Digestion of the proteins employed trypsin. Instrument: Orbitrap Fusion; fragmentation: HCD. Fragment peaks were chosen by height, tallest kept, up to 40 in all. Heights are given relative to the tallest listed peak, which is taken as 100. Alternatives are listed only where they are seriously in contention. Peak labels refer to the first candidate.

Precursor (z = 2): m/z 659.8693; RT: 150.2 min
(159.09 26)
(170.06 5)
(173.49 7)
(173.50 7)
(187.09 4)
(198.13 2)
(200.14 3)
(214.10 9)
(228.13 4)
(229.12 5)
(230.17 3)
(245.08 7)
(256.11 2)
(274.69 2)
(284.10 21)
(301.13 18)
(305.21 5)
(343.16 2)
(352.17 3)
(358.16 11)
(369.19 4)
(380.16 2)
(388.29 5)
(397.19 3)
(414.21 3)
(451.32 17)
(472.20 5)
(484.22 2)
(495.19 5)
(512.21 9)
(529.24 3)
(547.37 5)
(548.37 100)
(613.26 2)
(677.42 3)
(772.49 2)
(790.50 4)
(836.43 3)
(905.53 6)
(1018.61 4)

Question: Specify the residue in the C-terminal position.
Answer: K, lysine.

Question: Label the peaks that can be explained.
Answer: 451.32 -> y1 | 548.37 -> y2 | 790.50 -> y4 | 905.53 -> y5 | 1018.61 -> y6 | 301.13 -> b2 | 414.21 -> b3 | 529.24 -> b4 | 772.49 -> y4-H2O | 284.10 -> b2-NH3 | 397.19 -> b3-NH3 | 512.21 -> b4-NH3 | 200.14 -> int NL-CO | 228.13 -> int NL | 229.12 -> int LD | 245.08 -> int DE | 343.16 -> int NLD | 358.16 -> int LDE | 472.20 -> int NLDE | 159.09 -> imm(W) | 305.21 -> intact tag

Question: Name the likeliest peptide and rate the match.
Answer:
#1 WNLDELPK(tmtpro), near certain, 99%

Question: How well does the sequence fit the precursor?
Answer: By calculation the m/z is 659.8699, which means an error of -1.0 ppm.

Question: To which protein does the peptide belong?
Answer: Probable ATP-dependent RNA helicase DDX5 (Ddx5, Q61656), residues 46 to 53 (not unique: other genes encoding it, 1).